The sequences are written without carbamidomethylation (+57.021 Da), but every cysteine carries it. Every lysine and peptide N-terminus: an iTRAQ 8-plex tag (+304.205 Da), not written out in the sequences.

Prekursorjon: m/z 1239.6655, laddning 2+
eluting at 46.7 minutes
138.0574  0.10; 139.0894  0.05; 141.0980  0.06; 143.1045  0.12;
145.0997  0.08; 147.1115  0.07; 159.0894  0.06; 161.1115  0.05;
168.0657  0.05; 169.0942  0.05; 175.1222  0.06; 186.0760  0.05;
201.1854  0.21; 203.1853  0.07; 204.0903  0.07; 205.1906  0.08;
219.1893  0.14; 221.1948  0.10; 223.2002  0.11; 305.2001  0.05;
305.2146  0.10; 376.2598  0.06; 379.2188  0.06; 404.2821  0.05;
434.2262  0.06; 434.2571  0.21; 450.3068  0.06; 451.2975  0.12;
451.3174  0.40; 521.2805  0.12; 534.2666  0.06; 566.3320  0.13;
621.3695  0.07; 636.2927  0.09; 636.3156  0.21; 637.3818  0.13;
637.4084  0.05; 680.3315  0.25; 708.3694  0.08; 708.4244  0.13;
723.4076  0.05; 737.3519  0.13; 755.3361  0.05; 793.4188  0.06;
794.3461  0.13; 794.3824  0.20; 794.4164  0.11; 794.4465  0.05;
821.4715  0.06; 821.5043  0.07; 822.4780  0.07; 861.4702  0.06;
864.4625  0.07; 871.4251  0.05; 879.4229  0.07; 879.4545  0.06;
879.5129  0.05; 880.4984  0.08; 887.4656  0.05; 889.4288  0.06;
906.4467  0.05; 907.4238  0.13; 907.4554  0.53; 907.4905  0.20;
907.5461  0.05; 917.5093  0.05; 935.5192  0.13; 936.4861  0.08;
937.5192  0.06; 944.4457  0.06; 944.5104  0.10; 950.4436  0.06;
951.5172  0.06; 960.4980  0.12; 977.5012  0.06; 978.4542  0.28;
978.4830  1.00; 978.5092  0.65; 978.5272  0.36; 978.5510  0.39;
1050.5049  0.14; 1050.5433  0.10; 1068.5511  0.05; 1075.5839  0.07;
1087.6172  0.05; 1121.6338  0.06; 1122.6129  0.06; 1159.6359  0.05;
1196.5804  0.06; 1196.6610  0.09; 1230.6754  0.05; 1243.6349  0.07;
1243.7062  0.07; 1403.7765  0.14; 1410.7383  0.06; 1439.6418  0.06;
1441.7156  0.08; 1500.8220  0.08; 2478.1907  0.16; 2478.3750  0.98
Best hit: ESDTGLAPPALWDLAADK (confidence 0.99)
Modified residues: only the fixed ones | Molecular formula: C97[13C]14H176N26[15N]2O35 | Calculated mass: 2477.3263 Da | Matched intensity: 28% | Bonds covered: 14 of 17 | Source protein: 26S proteasome regulatory subunit 7 (PSMC2, A0ABI7XUM1) | Taxon: Felis catus | Measured neutral mass: 2477.316 Da | Order taken from the database: P9-A10, W12-D13, A16-D17
Explained peaks:
159.0894  imm W
305.2146  whole tag
434.2571  b1
451.3174  y1
521.2805  b2
636.3156  b3
637.3818  y3
708.4244  y4
737.3519  b4
794.3824  b5
821.5043  y5
907.4554  b6
960.4980  b7-18
978.5092  b7
1122.6129  y7
1230.6754  parent-18(2+)
1243.6349  b10
1403.7765  y10
1500.8220  y11

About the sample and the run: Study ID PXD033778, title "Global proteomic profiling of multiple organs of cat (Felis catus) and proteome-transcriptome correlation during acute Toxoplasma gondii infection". Material from Felis catus was analysed. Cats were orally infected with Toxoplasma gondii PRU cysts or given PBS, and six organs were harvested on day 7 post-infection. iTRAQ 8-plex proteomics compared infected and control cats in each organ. Experimental condition: time: 7 days post-infection. The proteins were cleaved with trypsin. The instrument was TripleTOF 5600.